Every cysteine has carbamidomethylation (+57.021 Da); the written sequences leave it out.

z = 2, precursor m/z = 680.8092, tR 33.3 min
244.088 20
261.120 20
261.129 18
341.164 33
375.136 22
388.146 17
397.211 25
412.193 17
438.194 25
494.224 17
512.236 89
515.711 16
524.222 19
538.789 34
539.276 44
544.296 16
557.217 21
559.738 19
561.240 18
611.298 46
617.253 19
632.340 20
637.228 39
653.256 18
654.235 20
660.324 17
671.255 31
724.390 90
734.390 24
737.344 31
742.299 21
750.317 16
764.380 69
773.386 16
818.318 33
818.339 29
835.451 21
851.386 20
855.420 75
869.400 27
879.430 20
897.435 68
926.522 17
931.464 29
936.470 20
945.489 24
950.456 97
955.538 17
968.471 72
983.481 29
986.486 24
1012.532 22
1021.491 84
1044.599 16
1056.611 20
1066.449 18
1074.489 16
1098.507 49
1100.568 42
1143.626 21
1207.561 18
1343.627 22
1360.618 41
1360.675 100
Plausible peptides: {"FDDQMLVDYSK": "near certain, 99%"}
PTMs: none
Elemental formula: C60H89N13O21S
Mass error: +1.6 ppm
Intensity explained: 23%
Bond coverage: 7 of 10
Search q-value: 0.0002
Organism: Escherichia coli
Measured neutral mass: 1359.604 Da
Termini: one end was not made by the enzyme
Identified fragments: y3 at 397.21, y4-H2O at 494.22, y4 at 512.24, y5 at 611.30, b5 at 637.23, y6 at 724.39, b6 at 750.32, y7 at 855.42, y8 at 983.48, y9 at 1098.51

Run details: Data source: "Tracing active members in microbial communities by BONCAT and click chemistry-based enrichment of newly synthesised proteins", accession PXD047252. The study's record names Saccharomyces cerevisiae and Escherichia coli str. K-12 substr. W3110. Sample details: extract: newly synthesised protein eluate (amino acid-blocked streptavidin beads). Digestion was done with trypsin. These spectra were measured on Bruker Daltonics timsTOF series.